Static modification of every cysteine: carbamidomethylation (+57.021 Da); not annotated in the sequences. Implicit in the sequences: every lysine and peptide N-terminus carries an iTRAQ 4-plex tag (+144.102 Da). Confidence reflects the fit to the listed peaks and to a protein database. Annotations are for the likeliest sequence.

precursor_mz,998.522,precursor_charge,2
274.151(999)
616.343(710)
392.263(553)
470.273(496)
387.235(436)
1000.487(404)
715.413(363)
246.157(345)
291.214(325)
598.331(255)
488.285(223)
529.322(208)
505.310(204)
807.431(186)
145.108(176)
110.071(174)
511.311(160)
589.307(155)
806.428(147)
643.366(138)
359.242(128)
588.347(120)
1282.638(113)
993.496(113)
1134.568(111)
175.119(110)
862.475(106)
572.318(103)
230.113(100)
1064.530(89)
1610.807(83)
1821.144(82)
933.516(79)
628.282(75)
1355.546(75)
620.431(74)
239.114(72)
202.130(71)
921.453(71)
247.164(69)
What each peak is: immonium H (110.07) | intact tag (145.11) | TQ internal (230.11) | HT internal (239.11) | a1 (246.16) | b1 (274.15) | y1 (291.21) | a2 (359.24) | b2 (387.24) | y2 (392.26) | b3-H2O (470.27) | b3 (488.29) | y3-H2O (511.31) | y3 (529.32) | a4 (588.35) | b4-H2O (598.33) | b4 (616.34) | y4 (643.37) | b5 (715.41) | y5 (806.43) | b6 (862.48) | y6 (921.45) | b7 (933.52) | y9 (1134.57)
Call: EITQVFAAADYNHTK
Estimated confidence: 0.99
Elemental formula: C84[13C]6H138N22[15N]2O27; Matched intensity: 76%; Backbone bonds with an ion: 13 of 14; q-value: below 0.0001; Protein match: EF-hand domain-containing family member C2 (Efhc2, Q9D485); Residues: 561-575; Measured neutral mass: 1995.029 Da; Order not fixed by the main ion series: none

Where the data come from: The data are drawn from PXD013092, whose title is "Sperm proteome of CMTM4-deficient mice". Sample origin: Mus musculus. Experimental condition: material: sperm; itraq mix: Cmtm4 knockout and wild type. The proteins underwent trypsin digestion. The measurements were made on Q Exactive.